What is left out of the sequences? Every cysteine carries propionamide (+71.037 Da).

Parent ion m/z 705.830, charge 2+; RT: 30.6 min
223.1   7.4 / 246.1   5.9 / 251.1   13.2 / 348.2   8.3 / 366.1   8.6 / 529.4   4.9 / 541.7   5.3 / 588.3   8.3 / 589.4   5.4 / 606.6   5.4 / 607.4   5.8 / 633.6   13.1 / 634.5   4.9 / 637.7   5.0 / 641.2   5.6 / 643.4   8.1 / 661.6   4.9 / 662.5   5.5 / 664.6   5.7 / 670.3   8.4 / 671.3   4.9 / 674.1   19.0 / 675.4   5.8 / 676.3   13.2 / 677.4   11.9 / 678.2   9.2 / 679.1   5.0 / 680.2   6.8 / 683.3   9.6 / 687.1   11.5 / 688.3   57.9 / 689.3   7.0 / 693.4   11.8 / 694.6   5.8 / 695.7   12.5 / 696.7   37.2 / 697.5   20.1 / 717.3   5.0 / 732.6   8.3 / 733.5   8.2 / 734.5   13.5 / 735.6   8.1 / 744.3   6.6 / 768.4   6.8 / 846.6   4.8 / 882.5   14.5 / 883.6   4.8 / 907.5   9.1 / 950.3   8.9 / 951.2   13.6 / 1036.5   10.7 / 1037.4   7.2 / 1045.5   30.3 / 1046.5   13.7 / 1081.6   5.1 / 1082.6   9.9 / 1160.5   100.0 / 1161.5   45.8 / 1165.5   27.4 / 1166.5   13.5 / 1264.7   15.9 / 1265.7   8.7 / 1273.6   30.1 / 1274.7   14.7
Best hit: HLDYNTYEEVK
Certainty: 0.99
Modified residues: none; Elemental formula: C63H91N15O22; Monoisotopic mass: 1409.6463 Da; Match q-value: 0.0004; Observed mass: 1409.645 Da; Residues the ladder does not order: none
Fragment matches:
- 223.1: a2
- 246.1: y2
- 251.1: b2
- 348.2: b3-H2O
- 366.1: b3
- 529.4: b4
- 643.4: b5
- 696.7: precursor-H2O++
- 744.3: b6
- 768.4: y6
- 882.5: y7
- 883.6: y7 isotope
- 907.5: b7
- 1036.5: b8
- 1037.4: b8 isotope
- 1045.5: y8
- 1046.5: y8 isotope
- 1160.5: y9
- 1161.5: y9 isotope
- 1165.5: b9
- 1166.5: b9 isotope
- 1264.7: b10
- 1265.7: b10 isotope
- 1273.6: y10
- 1274.7: y10 isotope

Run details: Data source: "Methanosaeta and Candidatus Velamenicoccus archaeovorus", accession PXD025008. Conditions of this sample: run type: fraction series; organism: Methanosaeta and Candidatus Velamenicoccus archaeovorus (enrichment culture); material: cells; medium: methanogenic medium with limonene as carbon source; fraction: gel slice 10. enzyme=trypsin. MS instrument: LTQ Orbitrap Velos | fragmentation: CID. Fragment masses are of low resolution, good to about 0.5 m/z.